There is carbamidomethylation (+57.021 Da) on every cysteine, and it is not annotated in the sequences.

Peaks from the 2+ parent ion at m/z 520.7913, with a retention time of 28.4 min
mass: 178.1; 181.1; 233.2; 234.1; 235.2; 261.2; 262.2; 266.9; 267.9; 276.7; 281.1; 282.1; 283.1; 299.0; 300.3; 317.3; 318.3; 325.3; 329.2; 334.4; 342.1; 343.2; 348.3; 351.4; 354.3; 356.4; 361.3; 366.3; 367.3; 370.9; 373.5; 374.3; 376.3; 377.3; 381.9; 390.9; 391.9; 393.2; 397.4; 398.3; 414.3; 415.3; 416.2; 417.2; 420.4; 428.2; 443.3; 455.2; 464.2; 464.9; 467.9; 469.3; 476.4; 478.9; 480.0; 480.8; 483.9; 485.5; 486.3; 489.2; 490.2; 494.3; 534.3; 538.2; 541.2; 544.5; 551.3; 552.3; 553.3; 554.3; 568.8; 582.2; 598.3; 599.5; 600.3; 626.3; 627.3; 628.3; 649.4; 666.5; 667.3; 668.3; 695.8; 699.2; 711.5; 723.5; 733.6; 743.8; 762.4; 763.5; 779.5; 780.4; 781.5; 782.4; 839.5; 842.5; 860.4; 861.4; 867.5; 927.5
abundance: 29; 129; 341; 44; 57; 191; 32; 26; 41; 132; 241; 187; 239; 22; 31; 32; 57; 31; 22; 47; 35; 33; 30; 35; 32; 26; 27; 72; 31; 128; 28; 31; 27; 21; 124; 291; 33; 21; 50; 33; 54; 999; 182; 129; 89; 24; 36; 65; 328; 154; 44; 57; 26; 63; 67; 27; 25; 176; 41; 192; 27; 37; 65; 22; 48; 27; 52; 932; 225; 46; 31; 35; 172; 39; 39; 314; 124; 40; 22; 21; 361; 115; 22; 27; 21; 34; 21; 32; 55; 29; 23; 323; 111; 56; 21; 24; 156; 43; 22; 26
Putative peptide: LFLDHPHR[Label:13C(6)], 0.99
Modified residues: a heavy SILAC label on R8; Monoisotopic mass: 1039.5659 Da; Mass error: +2.1 ppm; Taxon: Homo sapiens; Neutral mass: 1039.568 Da; Order not fixed by the main ion series: none
Peaks accounted for: [(181.1, "y_1+"), (318.3, "y_2+"), (415.3, "y_3+"), (552.3, "y_4+"), (276.7, "y_4++"), (667.3, "y_5+"), (780.4, "y_6+"), (390.9, "y_6++"), (927.5, "y_7+"), (464.2, "y_7++"), (261.2, "b_2+"), (489.2, "b_4+"), (626.3, "b_5+"), (860.4, "b_7+"), (762.4, "y_6-H2O+"), (381.9, "y_6-H2O++"), (233.2, "a_2+"), (598.3, "a_5+"), (416.2, "y_3+ 13C"), (490.2, "b_4+ 13C"), (553.3, "y_4+ 13C"), (627.3, "b_5+ 13C"), (668.3, "y_5+ 13C"), (763.5, "y_6-H2O+ 13C"), (781.5, "y_6+ 13C"), (861.4, "b_7+ 13C")]

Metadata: Species of origin: Homo sapiens. Sample conditions: strain: RPE-1; material: cell lysate; extract: GFP nanotrap immunoprecipitation; silac channels: GFP (light), GFP-SNX3 (medium), GFP-SNX12 (heavy). Proteolysis: trypsin. These are CID spectra acquired on LTQ Orbitrap Velos. Fragment masses are of low resolution, good to about 0.5 m/z.